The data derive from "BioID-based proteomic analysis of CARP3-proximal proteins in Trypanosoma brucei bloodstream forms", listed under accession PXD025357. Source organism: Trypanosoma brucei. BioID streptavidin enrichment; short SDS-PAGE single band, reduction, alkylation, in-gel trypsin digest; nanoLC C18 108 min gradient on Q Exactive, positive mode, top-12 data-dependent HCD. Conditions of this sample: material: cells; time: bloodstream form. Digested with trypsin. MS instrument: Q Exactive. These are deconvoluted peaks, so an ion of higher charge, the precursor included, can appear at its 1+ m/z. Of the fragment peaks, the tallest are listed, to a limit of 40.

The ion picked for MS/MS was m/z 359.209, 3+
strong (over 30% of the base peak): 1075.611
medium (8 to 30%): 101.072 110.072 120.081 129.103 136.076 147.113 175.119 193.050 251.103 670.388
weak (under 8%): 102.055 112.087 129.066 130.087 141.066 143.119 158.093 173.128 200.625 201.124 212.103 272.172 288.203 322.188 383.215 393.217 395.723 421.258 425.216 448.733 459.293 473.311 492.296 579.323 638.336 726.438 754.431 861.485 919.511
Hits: {"SRRPSAVFR": 0.99}
Modifications: none
Bonds covered: 6 of 8
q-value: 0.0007
Precursor neutral mass: 1074.605 Da
What each peak is:
175.119	y1
322.188	y2
421.258	y3
492.296	y4
579.323	y5
200.625	b3++
754.431	b7
158.093	y1-NH3
383.215	b3-NH3
638.336	b6-NH3
726.438	a7
1075.611	prec
112.087	imm R-NH3
120.081	imm F